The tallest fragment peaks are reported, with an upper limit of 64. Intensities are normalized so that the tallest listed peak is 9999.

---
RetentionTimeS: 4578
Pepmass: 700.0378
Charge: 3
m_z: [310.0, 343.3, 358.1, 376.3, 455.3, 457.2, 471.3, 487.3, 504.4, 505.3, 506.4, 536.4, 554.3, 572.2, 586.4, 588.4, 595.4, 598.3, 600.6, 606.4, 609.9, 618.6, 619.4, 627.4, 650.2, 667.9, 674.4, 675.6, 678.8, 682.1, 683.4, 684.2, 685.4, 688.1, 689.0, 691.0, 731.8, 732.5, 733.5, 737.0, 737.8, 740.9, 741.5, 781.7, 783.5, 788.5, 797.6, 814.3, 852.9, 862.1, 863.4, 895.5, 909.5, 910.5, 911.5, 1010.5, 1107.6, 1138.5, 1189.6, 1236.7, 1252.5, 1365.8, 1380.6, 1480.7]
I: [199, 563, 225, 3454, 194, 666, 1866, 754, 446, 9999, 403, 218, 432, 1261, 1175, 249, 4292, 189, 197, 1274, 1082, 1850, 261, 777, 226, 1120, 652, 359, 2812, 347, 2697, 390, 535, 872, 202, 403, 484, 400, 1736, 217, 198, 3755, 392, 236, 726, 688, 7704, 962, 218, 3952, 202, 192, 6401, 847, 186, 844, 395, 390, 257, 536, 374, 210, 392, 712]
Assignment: [TMT6plex]-LQPDPEPTEEDIEK[TMT6plex]
P(correct): 0.99
Chemical formula: C86[13C]8H150N18[15N]2O33 | Calculated mass: 2097.0883 Da | Error: +1.5 ppm | Bonds covered: 9 of 13 | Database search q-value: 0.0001 | Precursor neutral mass: 2097.092 Da
Matched peaks: {"b1": 343.3, "y1": 376.3, "b2": 471.3, "y2-H2O": 487.3, "y2": 505.3, "y2+i": 506.4, "b8^2": 554.3, "y8-H2O^2": 586.4, "y8^2": 595.4, "b9-H2O^2": 609.9, "y3 or b9^2": 618.6, "b10-H2O^2": 674.4, "b4 or b10^2": 683.4, "y4": 733.5, "b11^2": 740.9, "b12-H2O^2": 788.5, "b12^2": 797.6, "y12^2": 814.3, "b13-H2O^2": 852.9, "b13^2": 862.1, "b6": 909.5, "b6+i": 910.5, "b8": 1107.6, "y8": 1189.6, "b9": 1236.7, "b11": 1480.7}

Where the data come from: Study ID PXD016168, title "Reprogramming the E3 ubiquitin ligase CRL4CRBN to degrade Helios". Derived from Homo sapiens. Sample conditions: run type: fraction series; strain: Jurkat; material: cells; health: T-cell acute lymphoblastic leukemia cell line; time: 4 hours; tmt channels: vehicle (DMSO) x3, ALV1 1 µM, ALV2 1 µM; fraction: 11. Digestion: trypsin. Instrument = Orbitrap Fusion Lumos; fragmentation = CID. Fragment m/z values are accurate only to about 0.5.